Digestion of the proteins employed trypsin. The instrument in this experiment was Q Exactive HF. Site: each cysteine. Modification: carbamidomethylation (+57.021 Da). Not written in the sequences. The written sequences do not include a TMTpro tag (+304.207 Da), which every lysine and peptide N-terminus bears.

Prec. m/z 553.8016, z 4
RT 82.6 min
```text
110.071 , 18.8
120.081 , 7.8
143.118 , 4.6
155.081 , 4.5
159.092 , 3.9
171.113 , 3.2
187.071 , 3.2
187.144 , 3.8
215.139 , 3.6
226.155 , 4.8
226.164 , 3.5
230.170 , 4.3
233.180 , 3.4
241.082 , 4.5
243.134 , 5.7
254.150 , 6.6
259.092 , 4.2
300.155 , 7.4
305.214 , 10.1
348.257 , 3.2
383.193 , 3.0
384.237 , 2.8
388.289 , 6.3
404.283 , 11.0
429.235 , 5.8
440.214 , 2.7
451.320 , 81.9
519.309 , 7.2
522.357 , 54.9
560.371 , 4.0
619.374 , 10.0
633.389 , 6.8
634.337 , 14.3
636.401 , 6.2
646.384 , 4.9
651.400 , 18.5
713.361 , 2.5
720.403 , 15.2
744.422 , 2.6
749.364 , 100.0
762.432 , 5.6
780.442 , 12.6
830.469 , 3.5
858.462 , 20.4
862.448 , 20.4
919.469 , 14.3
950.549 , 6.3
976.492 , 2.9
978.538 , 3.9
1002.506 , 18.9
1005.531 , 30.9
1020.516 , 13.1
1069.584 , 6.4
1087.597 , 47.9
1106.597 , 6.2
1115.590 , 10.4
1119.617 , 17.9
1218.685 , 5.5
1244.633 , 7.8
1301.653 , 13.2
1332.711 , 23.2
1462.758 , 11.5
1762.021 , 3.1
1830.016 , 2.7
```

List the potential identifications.
VDDDLGTIEGLEEAK, probability 99%

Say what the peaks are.
143.118	int LG-CO
171.113	int LG
187.071	int EG
187.144	int TI-CO
215.139	int TI
226.164	y1++
241.082	int EE-H2O
243.134	int IE
259.092	int EE
300.155	int IEG
305.214	intact tag
404.283	b1
451.320	y1
519.309	b2
522.357	y2
633.389	y3-H2O
634.337	b3
651.400	y3
749.364	b4
762.432	y4-H2O
780.442	y4
862.448	b5
919.469	b6
950.549	y6
1002.506	b7-H2O
1020.516	b7
1106.597	precursor++
1115.590	b8-H2O
1244.633	b9-H2O
1301.653	b10-H2O

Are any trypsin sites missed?
None were missed.

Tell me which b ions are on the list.
b1, b2, b3, b4, b5, b6 and b7.

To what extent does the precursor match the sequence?
The calculated value is m/z 553.8015, and the resulting error is +0.2 ppm.

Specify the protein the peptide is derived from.
Myosin-10 (Myh10, Q9JLT0), residues 1380 to 1394.